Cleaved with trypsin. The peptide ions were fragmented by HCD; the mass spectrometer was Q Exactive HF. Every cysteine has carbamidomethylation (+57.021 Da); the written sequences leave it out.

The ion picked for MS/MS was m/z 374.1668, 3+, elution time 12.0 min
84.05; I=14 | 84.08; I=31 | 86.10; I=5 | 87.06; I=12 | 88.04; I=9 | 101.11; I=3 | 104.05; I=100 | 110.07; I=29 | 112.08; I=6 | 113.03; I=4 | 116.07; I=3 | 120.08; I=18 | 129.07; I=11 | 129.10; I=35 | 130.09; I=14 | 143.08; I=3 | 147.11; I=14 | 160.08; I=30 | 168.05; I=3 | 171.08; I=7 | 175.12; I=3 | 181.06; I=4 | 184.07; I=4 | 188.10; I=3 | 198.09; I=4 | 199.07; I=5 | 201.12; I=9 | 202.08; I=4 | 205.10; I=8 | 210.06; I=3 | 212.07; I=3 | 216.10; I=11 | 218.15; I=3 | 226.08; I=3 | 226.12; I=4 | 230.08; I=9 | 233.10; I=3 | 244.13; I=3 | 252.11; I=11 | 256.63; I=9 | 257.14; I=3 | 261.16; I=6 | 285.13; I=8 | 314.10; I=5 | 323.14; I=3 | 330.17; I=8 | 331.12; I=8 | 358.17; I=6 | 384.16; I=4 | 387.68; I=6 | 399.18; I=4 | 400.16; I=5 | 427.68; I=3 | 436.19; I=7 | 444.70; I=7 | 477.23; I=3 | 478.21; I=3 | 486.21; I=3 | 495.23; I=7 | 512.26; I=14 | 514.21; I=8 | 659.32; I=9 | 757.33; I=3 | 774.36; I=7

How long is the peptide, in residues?
Peptide length = 9 residues.

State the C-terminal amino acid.
K, that is, lysine.

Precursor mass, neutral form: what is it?
1119.479 Da; that is (m/z − 1.00728) times 3.

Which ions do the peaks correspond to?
[(84.08, "Imm-K-NH3"), (87.06, "Imm-N"), (88.04, "Imm-D"), (101.11, "Imm-K"), (104.05, "Imm-M"), (110.07, "Imm-H"), (120.08, "Imm-F"), (129.10, "y1-H2O"), (130.09, "y1-NH3"), (147.11, "y1"), (188.10, "y3++"), (198.09, "internal TN-H2O"), (202.08, "internal ND-CO"), (205.10, "a2"), (216.10, "internal TN"), (230.08, "internal ND"), (233.10, "b2"), (244.13, "y2-NH3"), (252.11, "internal HN"), (256.63, "y4++"), (257.14, "internal FH-CO"), (261.16, "y2"), (285.13, "internal FH"), (330.17, "y5++"), (331.12, "internal TND"), (358.17, "y3-NH3"), (387.68, "y6++"), (399.18, "internal FHN"), (400.16, "internal DFH"), (436.19, "y7-NH3++"), (444.70, "y7++"), (486.21, "y8-H2O++"), (495.23, "y8++"), (512.26, "y4"), (514.21, "internal NDFH"), (659.32, "y5"), (757.33, "y6-NH3"), (774.36, "y6")]

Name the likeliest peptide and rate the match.
* MTNDFHNNK: 99%

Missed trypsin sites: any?
None present.

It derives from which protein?
Small ribosomal subunit protein eS17 (rps-17, O01692, Caenorhabditis elegans), residues 24 to 32.

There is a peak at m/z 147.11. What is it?
It is y1 at m/z 147.11: the last residue (K), charge 1+.

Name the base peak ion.
m/z 104.05 represents Imm-M, namely the immonium ion of methionine.